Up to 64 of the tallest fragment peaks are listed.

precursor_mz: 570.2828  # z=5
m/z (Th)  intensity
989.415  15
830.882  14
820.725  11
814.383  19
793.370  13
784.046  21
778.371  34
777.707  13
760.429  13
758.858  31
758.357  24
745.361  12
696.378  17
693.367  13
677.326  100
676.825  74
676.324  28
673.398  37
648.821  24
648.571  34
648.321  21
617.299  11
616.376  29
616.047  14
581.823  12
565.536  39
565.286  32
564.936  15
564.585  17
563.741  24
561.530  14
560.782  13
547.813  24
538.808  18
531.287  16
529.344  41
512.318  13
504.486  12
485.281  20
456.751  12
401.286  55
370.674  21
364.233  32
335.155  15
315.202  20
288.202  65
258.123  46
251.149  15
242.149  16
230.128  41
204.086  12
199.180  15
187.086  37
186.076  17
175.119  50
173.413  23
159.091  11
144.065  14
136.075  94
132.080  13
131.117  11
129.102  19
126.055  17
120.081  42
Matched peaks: y_3 +PAK = 315.20, y_8^2 = 456.75, y_10^2 +LH = 581.82, b_2 +AW = 258.12, b_18^3 = 758.36, y_1-H2O = 129.10, a_2 = 230.13, immonium Y = 136.08, immonium W = 159.09
First choice: AWLQQYHNQC[Carbamidomethyl]QEVLHHISM[Oxidation]IPAK
ID confidence: 0.60
Alternative assignments: none
Precursor neutral mass: 2846.378 Da

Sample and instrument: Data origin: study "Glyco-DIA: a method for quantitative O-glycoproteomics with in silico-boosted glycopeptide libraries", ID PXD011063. Origin (species): Homo sapiens. Sample details: material: cells; extract: tryptic digest, VVA lectin enrichment (Tn glycopeptides). Digestion was done with trypsin. MS2 spectra: HCD, acquired on Orbitrap Fusion.